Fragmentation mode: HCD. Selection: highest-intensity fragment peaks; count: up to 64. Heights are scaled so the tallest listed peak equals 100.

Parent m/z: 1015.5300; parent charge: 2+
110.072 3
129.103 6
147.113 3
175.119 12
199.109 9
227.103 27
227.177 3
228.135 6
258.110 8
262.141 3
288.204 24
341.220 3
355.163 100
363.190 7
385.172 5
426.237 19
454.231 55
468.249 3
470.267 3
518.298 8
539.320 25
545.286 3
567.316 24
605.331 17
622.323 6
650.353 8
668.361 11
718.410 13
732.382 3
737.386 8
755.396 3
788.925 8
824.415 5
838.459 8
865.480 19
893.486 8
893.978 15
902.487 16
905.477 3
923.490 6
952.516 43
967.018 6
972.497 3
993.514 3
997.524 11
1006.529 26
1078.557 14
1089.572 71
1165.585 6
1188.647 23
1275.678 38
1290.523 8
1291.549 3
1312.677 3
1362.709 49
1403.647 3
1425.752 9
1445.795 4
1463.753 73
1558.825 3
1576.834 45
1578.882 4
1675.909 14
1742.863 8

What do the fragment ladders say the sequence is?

The precursor appears at m/z 1015.5300 with charge 2+; its neutral mass is 2029.045 Da.

y series, C-terminal end first, starting from the mass of water plus a proton (19.018):
y1 175.119: +156.101 = R
y2 288.204: +113.085 = L/I
y4 518.298: +230.094 = perhaps E + T, or M + V (order unknown)
y5 605.331: +87.033 = S
y6 718.410: +113.079 = L/I
y7 865.480: +147.070 = F
y8 952.516: +87.036 = S
y9 1089.572: +137.056 = H
y10 1188.647: +99.075 = V
y11 1275.678: +87.031 = S
y12 1362.709: +87.031 = S
y13 1463.753: +101.044 = T
y14 1576.834: +113.081 = L/I
y15 1675.909: +99.075 = V
MH+ exceeds the last y ion by 354.14, corresponding to a gap of unknown composition

b series, read from the N-terminus, starting from a proton (1.007):
b2 227.103: +226.096 = perhaps E + P (order unknown)
b3 355.163: +128.060 = Q
b4 454.231: +99.068 = V
b5 567.316: +113.085 = L/I
b6 668.361: +101.045 = T
b7 755.396: +87.035 = S
b? 1078.557: +323.161 = a gap of unknown composition
b? 1165.585: +87.028 = S
b? 1425.752: +260.167 = perhaps F + L/I (order unknown)
b? 1742.863: +317.111 = perhaps M + W (order unknown)
From the last b ion up to MH+ less water: 269.18 = perhaps L/I + R (order unknown)

From these steps alone: <gap 226.096>QVLTSSVHSFLS<gap 230.094>LR. I and L are not distinguished.

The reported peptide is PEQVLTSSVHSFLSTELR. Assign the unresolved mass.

The gap of 226.096 is PE, calculated 226.095.
The gap of 230.094 is TE, calculated 230.090.
Its calculated mass is 2029.048 Da, and the precursor gives 2029.045.

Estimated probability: 0.90
Fragment annotation: b3 (355.163) | y13 (1463.753) | y9 (1089.572) | b4 (454.231) | y12 (1362.709) | y14 (1576.834) | y8 (952.516) | y11 (1275.678) | b2 (227.103) | prec-H2O^2+ (1006.529) | a5 (539.320) | y2 (288.204) | b5 (567.316) | y10 (1188.647) | a4 (426.237) | y7 (865.480) | y5 (605.331) | y16^2+ (902.487) | y16-NH3^2+ (893.978) | b10 (1078.557) | y15 (1675.909) | y6 (718.410) | y1 (175.119) | b6 (668.361) | a2 (199.109) | b13 (1425.752) | y4 (518.298) | int. EQ (258.110) | b7-H2O (737.386) | y15^2+ (838.459) | y16-H2O^2+ (893.486) | b16 (1742.863) | y14^2+ (788.925) | b6-H2O (650.353) | b11 (1165.585) | int. QV (228.135) | y17^2+ (967.018) | b9-H2O (923.490) | b8-H2O (824.415) | imm(H) (110.072) | y14-H2O (1558.825) | int. EQVL (470.267) | b7 (755.396) | y13^2+ (732.382) | y9^2+ (545.286) | int. QVL (341.220)